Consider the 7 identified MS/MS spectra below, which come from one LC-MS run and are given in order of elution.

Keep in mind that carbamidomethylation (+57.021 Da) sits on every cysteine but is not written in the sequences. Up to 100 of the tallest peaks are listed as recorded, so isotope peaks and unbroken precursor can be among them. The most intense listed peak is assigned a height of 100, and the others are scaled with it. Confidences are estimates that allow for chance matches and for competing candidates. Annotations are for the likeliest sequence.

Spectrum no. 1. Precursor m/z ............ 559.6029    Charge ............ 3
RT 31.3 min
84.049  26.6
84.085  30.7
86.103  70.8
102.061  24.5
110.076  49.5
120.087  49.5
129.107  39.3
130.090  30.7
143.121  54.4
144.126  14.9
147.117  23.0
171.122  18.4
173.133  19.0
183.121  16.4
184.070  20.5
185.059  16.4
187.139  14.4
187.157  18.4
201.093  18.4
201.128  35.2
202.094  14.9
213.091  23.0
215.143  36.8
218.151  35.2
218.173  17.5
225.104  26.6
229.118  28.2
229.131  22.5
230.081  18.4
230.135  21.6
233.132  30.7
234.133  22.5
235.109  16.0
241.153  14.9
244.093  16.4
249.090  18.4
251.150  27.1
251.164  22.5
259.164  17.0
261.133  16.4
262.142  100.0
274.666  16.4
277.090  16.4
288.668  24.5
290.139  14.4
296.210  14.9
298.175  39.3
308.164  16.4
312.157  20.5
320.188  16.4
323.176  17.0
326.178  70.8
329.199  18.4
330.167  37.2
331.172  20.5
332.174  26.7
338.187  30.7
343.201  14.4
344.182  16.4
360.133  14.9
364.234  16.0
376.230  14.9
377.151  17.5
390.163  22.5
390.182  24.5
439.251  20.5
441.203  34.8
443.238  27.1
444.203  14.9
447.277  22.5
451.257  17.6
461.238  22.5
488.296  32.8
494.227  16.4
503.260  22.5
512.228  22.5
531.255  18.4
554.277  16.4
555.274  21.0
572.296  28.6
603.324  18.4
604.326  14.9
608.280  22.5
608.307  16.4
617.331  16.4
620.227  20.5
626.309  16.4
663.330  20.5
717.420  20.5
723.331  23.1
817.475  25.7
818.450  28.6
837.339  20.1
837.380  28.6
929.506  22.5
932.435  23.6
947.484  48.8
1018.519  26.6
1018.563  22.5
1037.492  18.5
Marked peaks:
147.117 y1 +K
218.151 y2 +A
461.238 y4 +NE
608.307 y5 +F
723.331 y6 +D
837.380 y7 +N
1037.492 y9 +SI
277.090 b2 +M(+15.99)E
503.260 b4 +LL
130.090 y1-NH3
201.128 y2-NH3
330.167 y3-NH3
444.203 y4-NH3
932.435 y8-H2O
213.091 b2-CH4SO
326.178 b3-CH4SO
439.251 b4-CH4SO
249.090 a2
Proposed sequence: M(+15.99)ELLHSINDFNEAK
ID confidence: very high, 99%
Organism: Helicobacter pylori

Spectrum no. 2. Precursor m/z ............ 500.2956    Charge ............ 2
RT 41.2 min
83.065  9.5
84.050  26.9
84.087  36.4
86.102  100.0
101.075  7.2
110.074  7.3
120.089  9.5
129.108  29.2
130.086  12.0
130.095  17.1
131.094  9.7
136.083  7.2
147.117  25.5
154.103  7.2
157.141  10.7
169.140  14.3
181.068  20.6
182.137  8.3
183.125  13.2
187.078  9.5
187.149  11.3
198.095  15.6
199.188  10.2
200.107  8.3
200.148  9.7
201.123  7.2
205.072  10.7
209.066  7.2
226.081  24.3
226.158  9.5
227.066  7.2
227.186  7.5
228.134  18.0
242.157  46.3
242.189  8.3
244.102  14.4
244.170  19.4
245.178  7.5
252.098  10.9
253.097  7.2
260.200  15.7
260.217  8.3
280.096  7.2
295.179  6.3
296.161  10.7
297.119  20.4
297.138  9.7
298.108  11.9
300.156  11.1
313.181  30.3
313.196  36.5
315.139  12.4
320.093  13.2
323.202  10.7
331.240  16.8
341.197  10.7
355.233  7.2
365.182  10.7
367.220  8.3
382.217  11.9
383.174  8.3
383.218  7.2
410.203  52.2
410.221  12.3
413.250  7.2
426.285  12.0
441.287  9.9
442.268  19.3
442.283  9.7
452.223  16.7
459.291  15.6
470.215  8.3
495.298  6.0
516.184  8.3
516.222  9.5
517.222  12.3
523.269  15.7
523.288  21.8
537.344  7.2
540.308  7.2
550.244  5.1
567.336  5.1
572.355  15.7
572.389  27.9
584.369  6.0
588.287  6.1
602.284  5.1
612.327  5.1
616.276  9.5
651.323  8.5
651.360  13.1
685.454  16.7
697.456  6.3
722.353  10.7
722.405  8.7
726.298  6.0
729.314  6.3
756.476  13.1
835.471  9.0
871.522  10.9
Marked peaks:
147.117 y1 +K
260.200 y2 +L
331.240 y3 +A
459.291 y4 +Q
572.389 y5 +L
685.454 y6 +L
756.476 y7 +A
871.522 y8 +D
244.102 b2 +QD
315.139 b3 +A
130.086 y1-NH3
242.189 y2-H2O
441.287 y4-H2O
442.268 y4-NH3
226.081 b2-H2O
227.066 b2-NH3
297.119 b3-H2O
298.108 b3-NH3
410.203 b4-H2O
523.288 b5-H2O
651.360 b6-H2O
722.405 b7-H2O
835.471 b8-H2O
101.075 a1
300.156 internal-DAL
313.196 internal-LQA
413.250 internal-DALL
Proposed sequence: QDALLQALK
ID confidence: very high, 99%
Organism: Helicobacter pylori

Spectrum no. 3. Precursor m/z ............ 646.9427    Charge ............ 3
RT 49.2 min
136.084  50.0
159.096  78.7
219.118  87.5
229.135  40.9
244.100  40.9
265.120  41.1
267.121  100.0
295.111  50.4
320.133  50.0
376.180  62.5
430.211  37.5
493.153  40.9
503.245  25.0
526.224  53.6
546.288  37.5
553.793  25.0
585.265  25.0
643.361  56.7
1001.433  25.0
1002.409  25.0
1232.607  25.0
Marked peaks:
376.180 y3 +NDK
546.288 y5 +GI
643.361 y6 +P
1001.433 y9 +EDN
295.111 b2 +YM
585.265 y10-H2O^2+
267.121 a2
Proposed sequence: YMVENDWEDNPGINDK
ID confidence: high, 90%
Organism: Helicobacter pylori

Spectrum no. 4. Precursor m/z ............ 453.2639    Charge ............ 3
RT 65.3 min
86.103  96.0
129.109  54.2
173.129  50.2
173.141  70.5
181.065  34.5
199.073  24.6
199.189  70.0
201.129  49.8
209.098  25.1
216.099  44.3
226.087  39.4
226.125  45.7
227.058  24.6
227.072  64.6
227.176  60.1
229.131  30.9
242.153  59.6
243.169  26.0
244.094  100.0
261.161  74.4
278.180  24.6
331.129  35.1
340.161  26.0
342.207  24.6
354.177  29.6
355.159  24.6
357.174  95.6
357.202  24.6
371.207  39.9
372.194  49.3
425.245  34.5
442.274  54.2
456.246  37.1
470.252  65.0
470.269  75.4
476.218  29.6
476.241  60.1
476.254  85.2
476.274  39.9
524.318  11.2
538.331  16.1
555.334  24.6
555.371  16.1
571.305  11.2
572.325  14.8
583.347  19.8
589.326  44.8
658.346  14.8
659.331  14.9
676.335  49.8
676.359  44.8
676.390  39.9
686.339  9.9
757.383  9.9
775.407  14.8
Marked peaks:
261.161 y2 +NK
476.241 y4 +SQ
589.326 y5 +I
676.359 y6 +S
775.407 y7 +V
227.176 b2 +LL
470.269 b4 +QD
583.347 b5 +I
371.207 y3-H2O
372.194 y3-NH3
571.305 y5-H2O
572.325 y5-NH3
658.346 y6-H2O
659.331 y6-NH3
357.174 internal-LQD
456.246 internal-QDIV
Proposed sequence: LLQDIVSISQNK
ID confidence: very high, 99%

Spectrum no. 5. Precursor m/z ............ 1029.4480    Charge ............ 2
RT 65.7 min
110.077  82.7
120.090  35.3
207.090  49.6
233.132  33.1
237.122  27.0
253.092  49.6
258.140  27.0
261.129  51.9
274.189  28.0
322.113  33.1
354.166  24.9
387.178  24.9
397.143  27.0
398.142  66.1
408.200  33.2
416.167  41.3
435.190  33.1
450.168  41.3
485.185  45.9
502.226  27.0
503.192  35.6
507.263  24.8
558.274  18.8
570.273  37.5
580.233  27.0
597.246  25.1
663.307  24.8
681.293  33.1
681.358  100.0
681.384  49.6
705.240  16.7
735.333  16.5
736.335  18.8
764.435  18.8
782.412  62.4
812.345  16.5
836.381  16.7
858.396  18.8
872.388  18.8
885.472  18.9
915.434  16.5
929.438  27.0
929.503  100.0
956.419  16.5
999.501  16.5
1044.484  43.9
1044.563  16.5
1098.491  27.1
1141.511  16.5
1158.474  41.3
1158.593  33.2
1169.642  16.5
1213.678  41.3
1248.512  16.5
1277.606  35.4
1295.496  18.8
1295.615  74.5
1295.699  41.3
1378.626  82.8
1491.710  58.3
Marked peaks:
274.189 y2 +VR
681.384 y5 +PYF
782.412 y6 +T
929.503 y7 +F
1044.484 y8 +D
1158.593 y9 +N
1295.615 y10 +H
416.167 b3 +YDH
503.192 b4 +S
764.435 y6-H2O
1141.511 y9-NH3
1277.606 y10-H2O
398.142 b3-H2O
485.185 b4-H2O
836.381 b7-CH4SO
408.200 internal-PYF
507.263 internal-PYFV
Proposed sequence: YDHSLM(+15.99)HNDFTPYFVR
ID confidence: very high, 99%

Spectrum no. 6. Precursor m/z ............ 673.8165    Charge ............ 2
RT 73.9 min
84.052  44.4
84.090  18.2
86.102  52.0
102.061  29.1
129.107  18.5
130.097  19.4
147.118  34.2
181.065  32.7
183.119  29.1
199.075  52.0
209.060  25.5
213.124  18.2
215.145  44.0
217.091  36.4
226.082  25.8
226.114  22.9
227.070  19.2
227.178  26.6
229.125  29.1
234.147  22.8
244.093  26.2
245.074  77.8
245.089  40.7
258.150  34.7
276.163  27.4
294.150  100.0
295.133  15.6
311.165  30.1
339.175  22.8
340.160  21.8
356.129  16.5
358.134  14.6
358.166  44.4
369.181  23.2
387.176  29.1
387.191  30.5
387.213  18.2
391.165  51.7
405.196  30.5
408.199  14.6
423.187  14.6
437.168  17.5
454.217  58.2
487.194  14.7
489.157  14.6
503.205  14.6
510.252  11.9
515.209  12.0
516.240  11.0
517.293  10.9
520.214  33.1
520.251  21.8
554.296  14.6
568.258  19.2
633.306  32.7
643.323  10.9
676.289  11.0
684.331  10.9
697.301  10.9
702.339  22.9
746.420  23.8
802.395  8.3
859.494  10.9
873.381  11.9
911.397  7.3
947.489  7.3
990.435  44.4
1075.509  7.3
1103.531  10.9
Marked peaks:
147.118 y1 +K
276.163 y2 +E
405.196 y3 +E
520.214 y4 +D
633.306 y5 +L
746.420 y6 +I
990.435 y8 +DE
1103.531 y9 +L
244.093 b2 +EN
258.150 y2-H2O
387.191 y3-H2O
503.205 y4-NH3
226.082 b2-H2O
227.070 b2-NH3
339.175 b3-H2O
340.160 b3-NH3
697.301 b6-NH3
487.194 internal-LDEE
Proposed sequence: ENLDEILDEEK
ID confidence: very high, 99%
Organism: Helicobacter pylori

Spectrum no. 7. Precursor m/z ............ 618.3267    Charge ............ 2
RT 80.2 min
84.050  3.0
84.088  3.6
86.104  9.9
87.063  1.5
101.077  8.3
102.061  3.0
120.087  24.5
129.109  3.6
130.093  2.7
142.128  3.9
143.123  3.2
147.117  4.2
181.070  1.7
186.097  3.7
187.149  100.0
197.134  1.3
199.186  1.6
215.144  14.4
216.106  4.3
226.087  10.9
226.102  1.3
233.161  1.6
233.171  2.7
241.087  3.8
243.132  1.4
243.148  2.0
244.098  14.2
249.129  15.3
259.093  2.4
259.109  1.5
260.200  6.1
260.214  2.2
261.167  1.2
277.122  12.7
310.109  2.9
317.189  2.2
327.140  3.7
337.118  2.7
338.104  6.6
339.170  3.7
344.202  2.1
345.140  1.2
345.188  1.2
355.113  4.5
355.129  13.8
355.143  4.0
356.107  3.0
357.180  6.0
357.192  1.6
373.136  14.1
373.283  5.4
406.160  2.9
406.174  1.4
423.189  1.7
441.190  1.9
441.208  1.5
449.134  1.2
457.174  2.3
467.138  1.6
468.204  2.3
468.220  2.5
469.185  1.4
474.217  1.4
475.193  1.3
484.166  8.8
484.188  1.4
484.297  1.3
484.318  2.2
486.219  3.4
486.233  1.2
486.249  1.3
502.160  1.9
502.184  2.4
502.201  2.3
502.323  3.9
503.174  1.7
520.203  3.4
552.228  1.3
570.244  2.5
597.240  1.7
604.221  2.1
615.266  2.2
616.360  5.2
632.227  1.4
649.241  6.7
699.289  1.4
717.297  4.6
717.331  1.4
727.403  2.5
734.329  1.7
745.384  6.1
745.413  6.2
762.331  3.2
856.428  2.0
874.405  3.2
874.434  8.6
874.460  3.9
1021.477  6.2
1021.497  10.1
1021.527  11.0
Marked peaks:
147.117 y1 +K
260.200 y2 +L
373.283 y3 +L
502.323 y4 +E
616.360 y5 +N
745.413 y6 +E
874.460 y7 +E
1021.527 y8 +F
215.144 b2 +TL
734.329 b6
484.318 y4-H2O
727.403 y6-H2O
856.428 y7-H2O
197.134 b2-H2O
344.202 b3-H2O
717.297 b6-NH3
187.149 a2
339.170 internal-NEL-H2O
355.129 internal-EEN-H2O
357.180 internal-NEL
373.136 internal-EEN
406.160 internal-FEE
486.219 internal-ENEL
502.184 internal-EENE
520.203 internal-FEEN
Proposed sequence: TLFEENELLK
ID confidence: very high, 99%

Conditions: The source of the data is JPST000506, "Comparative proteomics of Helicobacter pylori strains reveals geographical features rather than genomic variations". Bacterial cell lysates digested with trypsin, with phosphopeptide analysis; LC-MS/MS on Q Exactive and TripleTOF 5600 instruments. Experimental condition: organism: Helicobacter pylori. The peptides result from digestion with trypsin.